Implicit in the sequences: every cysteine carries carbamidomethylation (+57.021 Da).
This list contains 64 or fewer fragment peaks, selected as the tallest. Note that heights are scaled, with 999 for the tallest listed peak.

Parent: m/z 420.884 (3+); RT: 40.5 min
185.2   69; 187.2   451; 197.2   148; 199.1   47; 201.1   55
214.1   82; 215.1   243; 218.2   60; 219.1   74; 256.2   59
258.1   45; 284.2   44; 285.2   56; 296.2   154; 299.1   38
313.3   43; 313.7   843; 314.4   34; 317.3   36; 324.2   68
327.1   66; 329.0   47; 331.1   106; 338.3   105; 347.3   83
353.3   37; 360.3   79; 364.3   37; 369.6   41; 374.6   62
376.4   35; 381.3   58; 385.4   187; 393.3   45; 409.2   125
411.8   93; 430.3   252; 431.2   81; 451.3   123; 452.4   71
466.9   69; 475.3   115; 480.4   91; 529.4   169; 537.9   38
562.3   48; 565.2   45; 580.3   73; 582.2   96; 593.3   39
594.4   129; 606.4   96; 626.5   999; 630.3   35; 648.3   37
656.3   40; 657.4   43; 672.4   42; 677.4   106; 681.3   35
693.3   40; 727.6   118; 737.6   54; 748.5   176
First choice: DAAAALAAMN[+0.9840]GRK
Probability: 98%
Alternatives: nothing close
Mods: deamidation on N10; Molecular formula: C51H89N17O18S; Monoisotopic mass: 1259.6292 Da; Matched intensity: 18%; Protein: Nucleolysin TIAR (Tial1, P70318); Order not shown by the fragments: D1-A2, A5-L6, G11-K13
Peak assignments:
187.2 b2
258.1 b3
360.3 y3
451.3 b10²⁺
466.9 y9²⁺
475.3 y4
537.9 y11²⁺
606.4 y5
677.4 y6
748.5 y7

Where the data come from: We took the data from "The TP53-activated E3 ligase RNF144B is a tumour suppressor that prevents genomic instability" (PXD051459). Sample origin: Mus musculus. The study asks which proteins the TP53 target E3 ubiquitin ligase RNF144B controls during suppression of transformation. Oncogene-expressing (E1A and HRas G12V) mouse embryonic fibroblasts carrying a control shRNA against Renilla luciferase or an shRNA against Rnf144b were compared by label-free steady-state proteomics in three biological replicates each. Experimental condition: material: oncogene-expressing (E1A, HRas G12V) mouse embryonic fibroblasts; genotype: control shRNA (Renilla); medium: DMEM with 10% FBS. enzyme=trypsin. Fragmentation by HCD; spectra measured on Orbitrap Eclipse. MS2 resolution: low (0.5 m/z tolerance).